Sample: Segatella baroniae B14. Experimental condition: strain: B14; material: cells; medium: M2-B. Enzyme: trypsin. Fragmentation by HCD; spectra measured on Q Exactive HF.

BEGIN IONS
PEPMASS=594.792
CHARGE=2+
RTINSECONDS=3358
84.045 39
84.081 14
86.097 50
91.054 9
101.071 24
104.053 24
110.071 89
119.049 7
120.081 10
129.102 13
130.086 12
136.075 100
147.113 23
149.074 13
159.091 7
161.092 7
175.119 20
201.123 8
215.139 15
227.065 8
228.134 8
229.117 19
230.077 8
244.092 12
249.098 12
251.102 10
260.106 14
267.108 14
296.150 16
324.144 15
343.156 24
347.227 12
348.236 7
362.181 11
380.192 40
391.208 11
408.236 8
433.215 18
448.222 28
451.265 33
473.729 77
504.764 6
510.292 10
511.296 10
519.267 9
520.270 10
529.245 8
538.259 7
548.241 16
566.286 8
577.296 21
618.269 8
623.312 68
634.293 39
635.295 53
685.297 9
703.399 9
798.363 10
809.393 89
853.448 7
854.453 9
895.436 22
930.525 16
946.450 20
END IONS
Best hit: LEHWGDYLR
Conf.: 99%
Elemental formula: C55H77N15O15
Calculated monoisotopic mass: 1187.5724 Da
Explained intensity: 54%
Bond coverage: 6 of 8
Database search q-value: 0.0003
Precursor neutral mass: 1187.569 Da
Peak assignments: 175.119 y1 +R | 451.265 y3 +YL | 566.286 y4 +D | 623.312 y5 +G | 809.393 y6 +W | 946.450 y7 +H | 473.729 y7^2 | 380.192 b3 +LEH | 529.245 y8-H2O^2 | 362.181 b3-H2O | 215.139 a2 | 249.098 internal EH-H2O | 267.108 internal EH | 296.150 internal HW-CO | 324.144 internal HW | 84.045 immonium E-H2O | 86.097 immonium L/I | 110.071 immonium H | 136.075 immonium Y | 159.091 immonium W